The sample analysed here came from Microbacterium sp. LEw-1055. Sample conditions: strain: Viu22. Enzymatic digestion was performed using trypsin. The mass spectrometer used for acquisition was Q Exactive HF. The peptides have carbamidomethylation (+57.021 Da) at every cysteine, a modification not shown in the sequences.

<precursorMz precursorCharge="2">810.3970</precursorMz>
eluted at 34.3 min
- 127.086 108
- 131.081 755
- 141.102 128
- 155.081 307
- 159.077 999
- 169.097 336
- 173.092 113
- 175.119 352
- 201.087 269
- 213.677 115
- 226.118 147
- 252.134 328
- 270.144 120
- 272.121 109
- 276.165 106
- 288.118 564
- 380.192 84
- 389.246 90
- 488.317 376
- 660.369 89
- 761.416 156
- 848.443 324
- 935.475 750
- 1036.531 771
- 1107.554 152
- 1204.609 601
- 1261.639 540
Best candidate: SAEAGPATSSTGDVITR
Probability correct: 0.99
Competing matches: none
Mods: none
Formula: C65H110N20O28
Theoretical neutral mass: 1618.7798 Da
Error: -0.2 ppm
Cleavages seen: 14 of 16
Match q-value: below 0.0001
Precursor neutral mass: 1618.779 Da
Order not fixed by the main ion series: S1-A2, G12-D13
What each peak is:
* 175.119 = y(1)
* 276.165 = y(2)
* 389.246 = y(3)
* 488.317 = y(4)
* 660.369 = y(6)
* 761.416 = y(7)
* 848.443 = y(8)
* 935.475 = y(9)
* 1036.531 = y(10)
* 1107.554 = y(11)
* 1204.609 = y(12)
* 1261.639 = y(13)
* 159.077 = b(2)
* 288.118 = b(3)
* 131.081 = a(2)
* 127.086 = int(GP-CO)
* 141.102 = int(PA-CO)
* 155.081 = int(GP)
* 169.097 = int(PA)
* 173.092 = int(AT)
* 201.087 = int(AE)
* 226.118 = int(AGP)
* 252.134 = int(PAT-H2O)
* 270.144 = int(PAT)
* 272.121 = int(AEA)